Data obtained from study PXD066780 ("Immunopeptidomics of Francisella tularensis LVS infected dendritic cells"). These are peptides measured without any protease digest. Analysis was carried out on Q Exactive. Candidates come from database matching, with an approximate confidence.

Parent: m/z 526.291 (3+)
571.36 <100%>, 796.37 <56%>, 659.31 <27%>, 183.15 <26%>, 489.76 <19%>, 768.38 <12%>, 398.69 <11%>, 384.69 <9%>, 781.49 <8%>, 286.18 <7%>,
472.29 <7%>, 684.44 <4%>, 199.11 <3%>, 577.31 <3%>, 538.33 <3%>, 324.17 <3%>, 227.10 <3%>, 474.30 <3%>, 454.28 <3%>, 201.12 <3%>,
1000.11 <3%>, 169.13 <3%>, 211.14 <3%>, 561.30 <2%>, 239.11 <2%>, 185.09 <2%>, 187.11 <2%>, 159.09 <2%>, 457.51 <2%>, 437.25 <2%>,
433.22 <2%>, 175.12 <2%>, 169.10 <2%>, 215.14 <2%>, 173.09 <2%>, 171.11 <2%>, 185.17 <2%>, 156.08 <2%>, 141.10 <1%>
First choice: [-17.0265]-QDYIRHPLPSRLV (90%)
Chemical formula: C72H113N21O19
Calculated monoisotopic mass: 1575.8522 Da
Intensity explained: 74%
Bonds covered: 5 of 12
Species: Mus musculus
Observed mass: 1575.851 Da
Marked peaks: 474.30 = y4 | 571.36 = y5 | 286.18 = y5^2+ | 684.44 = y6 | 781.49 = y7 | 659.31 = b5 | 796.37 = b6 | 398.69 = b6^2+ | 768.38 = a6 | 183.15 = int(PL-28) | 185.09 = int(PS) | 211.14 = int(PL) | 454.28 = int(LPSR)